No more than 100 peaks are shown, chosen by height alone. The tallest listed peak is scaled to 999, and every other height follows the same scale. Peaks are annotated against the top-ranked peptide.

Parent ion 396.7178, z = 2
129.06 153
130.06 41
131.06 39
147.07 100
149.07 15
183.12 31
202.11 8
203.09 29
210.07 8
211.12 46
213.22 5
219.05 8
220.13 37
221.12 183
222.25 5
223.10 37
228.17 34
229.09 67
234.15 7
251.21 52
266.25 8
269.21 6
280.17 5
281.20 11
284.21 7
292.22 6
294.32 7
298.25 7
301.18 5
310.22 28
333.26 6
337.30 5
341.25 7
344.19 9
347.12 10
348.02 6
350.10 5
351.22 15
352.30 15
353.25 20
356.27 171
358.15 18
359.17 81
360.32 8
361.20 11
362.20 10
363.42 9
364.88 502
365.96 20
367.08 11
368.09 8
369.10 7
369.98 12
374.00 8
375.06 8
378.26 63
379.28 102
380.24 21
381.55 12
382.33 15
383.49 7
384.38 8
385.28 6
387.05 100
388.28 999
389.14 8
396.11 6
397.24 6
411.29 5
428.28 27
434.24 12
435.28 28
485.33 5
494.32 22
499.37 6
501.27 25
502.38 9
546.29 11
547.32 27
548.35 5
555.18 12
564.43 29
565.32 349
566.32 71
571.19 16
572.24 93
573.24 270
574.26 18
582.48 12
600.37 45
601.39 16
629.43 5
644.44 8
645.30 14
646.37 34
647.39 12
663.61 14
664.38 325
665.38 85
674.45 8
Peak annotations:
m/z 129.06: y_1-H2O
m/z 147.07: y_1
m/z 211.12: b_2-NH3
m/z 228.17: b_2
m/z 428.28: b_4
m/z 494.32: y_4
m/z 547.32: y_5-H2O
m/z 548.35: y_5-H2O 13C
m/z 565.32: y_5
m/z 566.32: y_5 13C
m/z 664.38: y_6
m/z 665.38: y_6 13C
Peptide: KVAEAM[+15.9949]K
Certainty: 0.99
Modifications: oxidation on M6
Precursor mass error: -0.1 ppm
Intensity explained: 25%
Bonds covered: 5 of 6
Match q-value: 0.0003
From protein: NAD-specific glutamate dehydrogenase (gluD, P27346)
Taxon: Clostridioides difficile
Residues whose order the peaks leave open: A5-M6

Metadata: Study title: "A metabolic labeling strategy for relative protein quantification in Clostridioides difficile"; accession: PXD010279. The sample comes from Clostridioides difficile 630. The digest was prepared with trypsin. The fragmentation method was CID, and the measurements were made on LTQ Orbitrap Velos. Expect fragment mass errors of up to 0.5 m/z.